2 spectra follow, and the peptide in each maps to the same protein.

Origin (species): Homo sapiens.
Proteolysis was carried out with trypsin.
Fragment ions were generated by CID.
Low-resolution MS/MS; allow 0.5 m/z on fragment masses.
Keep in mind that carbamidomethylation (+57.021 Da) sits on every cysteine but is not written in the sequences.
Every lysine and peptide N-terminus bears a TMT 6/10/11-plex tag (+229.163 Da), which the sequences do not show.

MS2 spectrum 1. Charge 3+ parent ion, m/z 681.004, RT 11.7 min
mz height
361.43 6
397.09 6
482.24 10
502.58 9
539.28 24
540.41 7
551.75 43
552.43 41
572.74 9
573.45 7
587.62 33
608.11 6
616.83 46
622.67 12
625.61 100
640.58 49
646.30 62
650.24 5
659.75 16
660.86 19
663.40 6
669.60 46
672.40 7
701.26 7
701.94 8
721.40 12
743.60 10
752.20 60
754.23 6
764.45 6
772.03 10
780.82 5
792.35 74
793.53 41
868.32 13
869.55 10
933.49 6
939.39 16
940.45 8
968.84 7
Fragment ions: y_5 482.24; y_6 +G 539.28; y_8 +NT 754.23; y_9 +N 868.32; y_10 +A 939.39; y_13^2 +PNV 625.61; y_14^2 +A 660.86; b_3 +YQE 650.24; b_4 +A 721.40; b_5 +A 792.35; b_9^2 587.62; b_11^2 +NN 701.26; b_12^2 +T 752.20; a_5 764.45; y_6 13C 540.41; b_5 13C 793.53; y_10 13C 940.45
Sequence: YQEAAPNVANNTGPHAAS - very strong

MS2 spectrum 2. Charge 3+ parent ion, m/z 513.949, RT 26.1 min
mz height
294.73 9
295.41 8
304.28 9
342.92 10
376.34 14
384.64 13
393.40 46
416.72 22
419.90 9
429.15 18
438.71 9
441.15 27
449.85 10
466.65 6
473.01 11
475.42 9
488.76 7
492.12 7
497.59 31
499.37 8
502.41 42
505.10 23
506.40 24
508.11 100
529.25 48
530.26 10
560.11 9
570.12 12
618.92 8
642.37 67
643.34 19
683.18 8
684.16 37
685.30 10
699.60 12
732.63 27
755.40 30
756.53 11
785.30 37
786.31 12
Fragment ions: y_3 +HER 441.15; y_4 +E 570.12; y_5 +N 684.16; y_5^2 342.92; y_6 +T 785.30; y_6^2 393.40; y_7^2 +L 449.85; y_8^2 +L 506.40; b_3 +IAD 529.25; b_4 +L 642.37; b_5 +L 755.40; b_9^2 618.92; b_6-18^2 419.90; precursor-18^3 508.11; b_3 13C 530.26; b_4 13C 643.34; y_5 13C 685.30; b_5 13C 756.53; y_6 13C 786.31
Sequence: IADLLTNEHER - very strong

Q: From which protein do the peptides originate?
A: Catenin delta-1 (CTNND1, O60716).

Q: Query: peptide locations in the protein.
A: YQEAAPNVANNTGPHAAS (600-617), IADLLTNEHER (715-725).

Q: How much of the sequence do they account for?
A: Residues covered: 29; residues in the protein: 968; coverage: 3%.